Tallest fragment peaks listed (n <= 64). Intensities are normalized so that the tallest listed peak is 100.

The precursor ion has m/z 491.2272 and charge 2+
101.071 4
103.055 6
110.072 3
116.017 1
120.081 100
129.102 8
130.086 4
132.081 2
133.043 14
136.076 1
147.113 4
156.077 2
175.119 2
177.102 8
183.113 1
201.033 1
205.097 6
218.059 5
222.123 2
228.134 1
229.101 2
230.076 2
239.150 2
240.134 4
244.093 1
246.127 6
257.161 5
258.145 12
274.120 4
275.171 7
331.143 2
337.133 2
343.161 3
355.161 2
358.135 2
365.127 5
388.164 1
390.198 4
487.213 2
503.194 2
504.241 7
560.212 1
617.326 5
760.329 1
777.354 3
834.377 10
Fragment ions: 147.113 y1, 275.171 y2, 390.198 y3, 504.241 y4, 617.326 y5, 777.354 y6, 834.377 y7, 205.097 b2, 365.127 b3, 129.102 y1-H2O, 130.086 y1-NH3, 257.161 y2-H2O, 258.145 y2-NH3, 487.213 y4-NH3, 760.329 y6-NH3, 177.102 a2, 337.133 a3, 218.059 int(GC[+57.0215]), 228.134 int(LN), 230.076 int(ND), 244.093 int(DQ), 246.127 int(C[+57.0215]L-CO), 274.120 int(C[+57.0215]L), 331.143 int(GC[+57.0215]L), 343.161 int(LND), 358.135 int(NDQ), 388.164 int(C[+57.0215]LN), 503.194 int(C[+57.0215]LND), 101.071 immonium Q, 120.081 immonium F, 133.043 immonium C(cam)
Candidate: FGC[+57.0215]LNDQK [0.99]
PTMs: carbamidomethylation on C3; Precursor mass error: +1.3 ppm; Share of listed intensity explained: 88%; Backbone bonds with an ion: 7 of 7; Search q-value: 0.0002; Organism: Synechococcus elongatus; Neutral mass: 980.440 Da

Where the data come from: The biological material was derived from Synechococcus elongatus PCC 7942 = FACHB-805. Conditions of this sample: strain: PCC 7942; material: isolated thylakoid membranes; genotype: wild type; medium: BG11; treatment: growth light (40 µmol photons m-2 s-1); time: 14 days. Proteolysis: trypsin. Data acquired on Q Exactive.